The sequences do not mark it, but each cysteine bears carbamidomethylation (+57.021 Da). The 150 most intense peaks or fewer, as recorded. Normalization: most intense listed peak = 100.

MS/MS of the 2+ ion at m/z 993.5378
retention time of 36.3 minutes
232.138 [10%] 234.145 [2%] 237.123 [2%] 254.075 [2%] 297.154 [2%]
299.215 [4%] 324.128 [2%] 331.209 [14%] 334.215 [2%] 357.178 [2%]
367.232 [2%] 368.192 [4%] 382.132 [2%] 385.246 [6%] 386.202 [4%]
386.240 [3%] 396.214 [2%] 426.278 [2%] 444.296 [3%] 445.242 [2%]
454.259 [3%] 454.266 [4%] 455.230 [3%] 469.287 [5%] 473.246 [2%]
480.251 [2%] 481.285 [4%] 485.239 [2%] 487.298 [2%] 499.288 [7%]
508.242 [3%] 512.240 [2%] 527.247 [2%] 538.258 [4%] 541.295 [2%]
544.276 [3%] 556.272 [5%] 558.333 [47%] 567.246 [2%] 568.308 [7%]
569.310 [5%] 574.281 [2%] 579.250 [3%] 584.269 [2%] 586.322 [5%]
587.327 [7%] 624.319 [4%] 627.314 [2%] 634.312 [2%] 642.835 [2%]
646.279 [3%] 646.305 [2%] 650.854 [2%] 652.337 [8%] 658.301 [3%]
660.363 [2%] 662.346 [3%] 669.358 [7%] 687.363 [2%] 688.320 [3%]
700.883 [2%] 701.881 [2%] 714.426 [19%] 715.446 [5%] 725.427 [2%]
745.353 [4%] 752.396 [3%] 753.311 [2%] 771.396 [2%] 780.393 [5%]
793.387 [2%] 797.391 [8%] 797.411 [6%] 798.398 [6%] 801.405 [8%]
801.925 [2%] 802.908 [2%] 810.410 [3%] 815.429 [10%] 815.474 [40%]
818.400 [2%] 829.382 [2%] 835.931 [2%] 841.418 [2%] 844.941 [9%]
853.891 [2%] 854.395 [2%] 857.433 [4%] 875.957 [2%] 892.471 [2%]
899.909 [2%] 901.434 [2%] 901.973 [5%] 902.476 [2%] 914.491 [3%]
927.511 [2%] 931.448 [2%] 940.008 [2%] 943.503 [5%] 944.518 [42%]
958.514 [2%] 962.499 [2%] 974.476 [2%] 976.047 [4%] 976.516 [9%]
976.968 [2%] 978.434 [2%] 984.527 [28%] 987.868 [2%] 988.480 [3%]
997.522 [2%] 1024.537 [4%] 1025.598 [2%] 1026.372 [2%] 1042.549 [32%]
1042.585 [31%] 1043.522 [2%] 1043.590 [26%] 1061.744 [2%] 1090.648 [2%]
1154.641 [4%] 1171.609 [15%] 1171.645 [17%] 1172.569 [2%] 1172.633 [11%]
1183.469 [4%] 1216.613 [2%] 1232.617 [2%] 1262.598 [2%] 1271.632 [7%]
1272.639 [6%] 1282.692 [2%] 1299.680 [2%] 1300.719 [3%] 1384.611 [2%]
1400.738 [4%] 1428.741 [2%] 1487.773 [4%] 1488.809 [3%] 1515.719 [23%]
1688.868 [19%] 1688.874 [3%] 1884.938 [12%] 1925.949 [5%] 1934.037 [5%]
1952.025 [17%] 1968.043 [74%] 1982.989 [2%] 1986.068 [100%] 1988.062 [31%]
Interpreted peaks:
mz,ion
232.138,y2 +GR
331.209,y3 +V
444.296,y4 +L
558.333,y5 +N
714.426,y7 +GV
815.474,y8 +T
944.518,y9 +E
1171.645,y11 +QV
1299.680,y12 +Q
1400.738,y13 +T
700.883,y13++
1487.773,y14 +S
801.405,y15++ +N
1688.868,y16 +S
844.941,y16++
385.246,b4
499.288,b5 +N
586.322,b6 +S
687.363,b7 +T
815.429,b8 +Q
943.503,b9 +Q
1042.549,b10 +V
1171.609,b11 +E
1428.741,b14 +TGV
1282.692,y12-NH3
835.931,y16-H2O++
892.471,y17-H2O++
367.232,b4-H2O
481.285,b5-H2O
568.308,b6-H2O
669.358,b7-H2O
797.411,b8-H2O
1024.537,b10-H2O
984.527,parent-H2O++
1986.068,parent
357.178,QVE internal
485.239,QQVE internal
569.310,b6-H2O M+1
Possible identities: {"ALISNSTQQVETGVNLVGR": 0.99}
Modifications: none; Elemental formula: C83H144N26O30; Precursor mass error: +3.5 ppm; Bonds covered: 14 of 18; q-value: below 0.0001; From protein: Methyl-accepting chemotaxis protein (CCNA_02940, A0A0H3CDH7); Taxon: Caulobacter vibrioides; Neutral mass: 1985.061 Da; Residues the ladder does not order: A1-I3, G13-V14, G18-R19

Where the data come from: Species: Caulobacter vibrioides NA1000. Experimental condition: strain: NA1000; material: whole cells. Peptides were produced with trypsin as the protease. Acquisition was done on timsTOF Pro.